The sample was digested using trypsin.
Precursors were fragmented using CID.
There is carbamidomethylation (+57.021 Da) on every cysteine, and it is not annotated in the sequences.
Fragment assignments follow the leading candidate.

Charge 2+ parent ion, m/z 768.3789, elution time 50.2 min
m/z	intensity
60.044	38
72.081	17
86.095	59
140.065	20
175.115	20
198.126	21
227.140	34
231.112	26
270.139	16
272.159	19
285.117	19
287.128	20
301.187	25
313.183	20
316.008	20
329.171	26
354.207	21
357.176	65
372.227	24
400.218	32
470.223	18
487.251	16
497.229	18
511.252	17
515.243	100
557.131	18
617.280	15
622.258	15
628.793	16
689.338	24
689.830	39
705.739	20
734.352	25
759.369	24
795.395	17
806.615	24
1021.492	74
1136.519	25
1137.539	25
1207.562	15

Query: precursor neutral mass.
From (m/z − 1.00728) × 2 we get 1534.743 Da.

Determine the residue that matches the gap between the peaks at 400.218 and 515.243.
Observed difference: 115.025. Matching residue: aspartate (D). Residue mass: 115.027.

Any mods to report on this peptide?
None to report.

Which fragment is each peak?
60.044 -> a1; 86.095 -> imm. L/I; 175.115 -> y1; 272.159 -> b3; 357.176 -> int(LGAD); 400.218 -> b5; 487.251 -> a6; 497.229 -> b6-H2O; 511.252 -> y9 2+; 515.243 -> b6; 689.338 -> y13 2+; 759.369 -> p-H2O 2+; 795.395 -> y7; 1021.492 -> y9; 1136.519 -> y10; 1207.562 -> y11

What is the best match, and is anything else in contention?
* SALGADPEGDTAYIR (very high)